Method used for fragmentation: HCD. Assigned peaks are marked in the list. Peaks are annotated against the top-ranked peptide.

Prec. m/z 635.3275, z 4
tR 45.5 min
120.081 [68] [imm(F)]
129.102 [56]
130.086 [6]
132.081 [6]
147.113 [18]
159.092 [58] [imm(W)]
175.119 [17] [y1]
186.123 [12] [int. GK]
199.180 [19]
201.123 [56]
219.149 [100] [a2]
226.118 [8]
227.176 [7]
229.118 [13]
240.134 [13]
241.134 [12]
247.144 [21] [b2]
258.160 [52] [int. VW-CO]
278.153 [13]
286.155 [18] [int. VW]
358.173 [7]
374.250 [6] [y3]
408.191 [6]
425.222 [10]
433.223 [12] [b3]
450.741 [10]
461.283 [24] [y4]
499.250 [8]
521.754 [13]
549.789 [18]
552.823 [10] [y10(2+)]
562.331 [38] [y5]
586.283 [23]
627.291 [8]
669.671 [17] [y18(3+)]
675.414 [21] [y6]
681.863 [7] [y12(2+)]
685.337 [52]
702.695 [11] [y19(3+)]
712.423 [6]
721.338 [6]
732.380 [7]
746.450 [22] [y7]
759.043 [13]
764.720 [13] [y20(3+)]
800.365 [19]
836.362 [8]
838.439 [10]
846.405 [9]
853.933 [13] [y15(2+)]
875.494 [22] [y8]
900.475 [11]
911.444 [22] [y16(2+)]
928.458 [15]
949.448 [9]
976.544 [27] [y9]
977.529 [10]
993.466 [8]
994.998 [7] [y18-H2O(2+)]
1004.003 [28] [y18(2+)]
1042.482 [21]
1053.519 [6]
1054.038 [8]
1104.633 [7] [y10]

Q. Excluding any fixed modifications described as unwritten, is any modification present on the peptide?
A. No, none to report.

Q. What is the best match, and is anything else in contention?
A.
* FVWVGKDSQEEEKTEALTSAKR	secure, 99%

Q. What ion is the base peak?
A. m/z 219.149: a2, the first 2 residues (FV), charge 1+, minus CO.